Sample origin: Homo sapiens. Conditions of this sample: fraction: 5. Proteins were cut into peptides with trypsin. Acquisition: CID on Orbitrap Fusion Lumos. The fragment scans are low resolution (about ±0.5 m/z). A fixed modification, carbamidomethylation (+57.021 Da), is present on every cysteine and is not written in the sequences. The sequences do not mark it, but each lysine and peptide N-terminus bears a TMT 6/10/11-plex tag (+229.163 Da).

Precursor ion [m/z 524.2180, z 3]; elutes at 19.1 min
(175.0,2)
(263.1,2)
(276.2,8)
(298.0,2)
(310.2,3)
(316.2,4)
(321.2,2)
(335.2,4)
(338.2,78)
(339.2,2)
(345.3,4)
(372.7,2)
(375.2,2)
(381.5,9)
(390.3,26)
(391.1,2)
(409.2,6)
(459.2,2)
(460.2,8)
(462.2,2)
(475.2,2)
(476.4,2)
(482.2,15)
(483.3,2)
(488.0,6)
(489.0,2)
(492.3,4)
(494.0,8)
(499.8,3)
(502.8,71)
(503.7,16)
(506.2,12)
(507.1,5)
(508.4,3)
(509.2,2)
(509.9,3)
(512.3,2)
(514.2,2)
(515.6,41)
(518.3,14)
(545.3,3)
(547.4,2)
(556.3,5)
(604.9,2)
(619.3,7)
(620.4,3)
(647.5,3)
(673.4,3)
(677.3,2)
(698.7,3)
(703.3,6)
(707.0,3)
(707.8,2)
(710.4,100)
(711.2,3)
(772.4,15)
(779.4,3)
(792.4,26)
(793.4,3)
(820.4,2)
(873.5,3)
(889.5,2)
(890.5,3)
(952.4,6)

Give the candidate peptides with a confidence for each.
TECGDCHFCR
ID confidence: confident

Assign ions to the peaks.
335.2 is y2 | 390.3 is y5 2+ | 460.2 is b2 | 476.4 is y7 2+ | 482.2 is y3 | 483.3 is y3 13C | 518.3 is parent-H2O 3+ | 545.3 is b7 2+ | 556.3 is y8 2+ | 619.3 is y4 | 677.3 is b4 | 779.4 is y5 | 792.4 is b5 | 793.4 is b5 13C | 952.4 is b6